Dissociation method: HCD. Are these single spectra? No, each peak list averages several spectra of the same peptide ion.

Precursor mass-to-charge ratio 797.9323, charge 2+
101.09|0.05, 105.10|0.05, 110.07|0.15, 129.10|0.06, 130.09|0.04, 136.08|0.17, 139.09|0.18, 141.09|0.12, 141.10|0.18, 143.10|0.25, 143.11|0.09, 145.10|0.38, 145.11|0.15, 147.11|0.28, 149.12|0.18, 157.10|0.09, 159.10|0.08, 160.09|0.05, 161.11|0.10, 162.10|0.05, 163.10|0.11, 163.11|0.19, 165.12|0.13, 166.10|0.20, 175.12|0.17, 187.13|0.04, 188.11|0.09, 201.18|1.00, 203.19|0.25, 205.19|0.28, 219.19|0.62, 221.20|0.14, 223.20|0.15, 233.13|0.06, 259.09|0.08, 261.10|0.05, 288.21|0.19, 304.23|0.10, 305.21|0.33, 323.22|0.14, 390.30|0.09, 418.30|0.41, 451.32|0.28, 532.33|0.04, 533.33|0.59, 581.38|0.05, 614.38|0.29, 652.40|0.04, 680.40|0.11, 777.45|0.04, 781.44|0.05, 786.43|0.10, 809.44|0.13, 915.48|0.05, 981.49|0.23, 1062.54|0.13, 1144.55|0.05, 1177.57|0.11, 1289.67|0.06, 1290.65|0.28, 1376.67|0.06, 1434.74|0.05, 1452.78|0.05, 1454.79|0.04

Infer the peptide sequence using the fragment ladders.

The precursor, m/z 797.9323 with charge state 2+, has neutral mass 1593.850 Da.

For the y series, read from the C-terminus and start from water plus a proton (19.018):
y1 451.32: +432.30 = K(+304.21)
y2 614.38: +163.06 = Y
y4 786.43: +172.05 = perhaps D + G (order unknown)
y5 915.48: +129.05 = E
y6 1062.54: +147.06 = F
y7 1177.57: +115.03 = D
The last y ion falls 417.29 short of MH+, which corresponds to L/I with the terminal +304.21

b series, reading in from the N-terminus, initial value a proton (1.007):
b1 418.30: +417.29 = L/I with the terminal +304.21
b2 533.33: +115.03 = D
b3 680.40: +147.07 = F
b4 809.44: +129.04 = E
b6 981.49: +172.05 = perhaps D + G (order unknown)
b7 1144.55: +163.06 = Y
End of the b ladder to MH+ - H2O: 432.30 = K(+304.21)

Putting the steps together: (itraq8)-LDFE{172.05}YK(itraq8). This is not a full sequence. Leu and Ile weigh the same, so both are written L.

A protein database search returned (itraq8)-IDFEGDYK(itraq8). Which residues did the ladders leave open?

172.05 Da is GD, whose residues add up to 172.048.
Its calculated mass is 1593.850 Da, and the precursor gives 1593.850.

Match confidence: very high, 99%
What each peak is: 451.32 [y1], 614.38 [y2], 786.43 [y4], 915.48 [y5], 1062.54 [y6], 1177.57 [y7], 418.30 [b1], 533.33 [b2], 680.40 [b3], 809.44 [b4], 981.49 [b6], 1144.55 [b7], 390.30 [a1], 652.40 [a3], 781.44 [a4], 136.08 [Imm-Y], 305.21 [intact tag]